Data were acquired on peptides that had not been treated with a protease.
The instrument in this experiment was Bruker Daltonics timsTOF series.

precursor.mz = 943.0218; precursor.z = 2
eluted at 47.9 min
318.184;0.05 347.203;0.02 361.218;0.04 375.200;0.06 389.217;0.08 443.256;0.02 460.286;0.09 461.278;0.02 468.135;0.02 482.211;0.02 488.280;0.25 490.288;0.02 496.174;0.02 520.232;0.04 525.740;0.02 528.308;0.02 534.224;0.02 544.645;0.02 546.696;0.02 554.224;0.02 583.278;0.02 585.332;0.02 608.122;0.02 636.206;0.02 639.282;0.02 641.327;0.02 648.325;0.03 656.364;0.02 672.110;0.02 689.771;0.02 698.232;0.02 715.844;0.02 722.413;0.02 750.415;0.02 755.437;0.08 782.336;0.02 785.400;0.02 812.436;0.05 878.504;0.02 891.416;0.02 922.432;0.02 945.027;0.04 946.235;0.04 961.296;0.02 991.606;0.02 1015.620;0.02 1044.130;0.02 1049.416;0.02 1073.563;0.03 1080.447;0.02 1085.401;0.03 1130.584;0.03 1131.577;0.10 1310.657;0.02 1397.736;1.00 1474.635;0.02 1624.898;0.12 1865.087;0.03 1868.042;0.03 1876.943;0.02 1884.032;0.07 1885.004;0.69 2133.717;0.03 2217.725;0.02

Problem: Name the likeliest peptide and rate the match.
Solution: FIGAVPGIGPSLQKPFQE (0.90)

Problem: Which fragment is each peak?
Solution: 520.23 y4; 648.33 y5 +K; 1073.56 y9; 1130.58 y10 +G; 1397.74 y13 +PGI; 1624.90 y16 +GAV; 318.18 b3 +FIG; 389.22 b4 +A; 488.28 b5 +V; 585.33 b6 +P; 755.44 b8 +GI; 812.44 b9 +G; 361.22 a4; 460.29 a5; 1885.00 precursor

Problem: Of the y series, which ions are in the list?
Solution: y4, y5, y9, y10, y13 and y16.

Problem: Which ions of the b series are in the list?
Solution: b3, b4, b5, b6, b8 and b9.

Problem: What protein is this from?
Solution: Vacuole membrane protein 1 (VMP1, Q96GC9), residues 323 to 340.

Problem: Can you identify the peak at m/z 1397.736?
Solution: The ion y13 gives the peak at m/z 1397.736; it corresponds to the last 13 residues (PGIGPSLQKPFQE), charge 1+.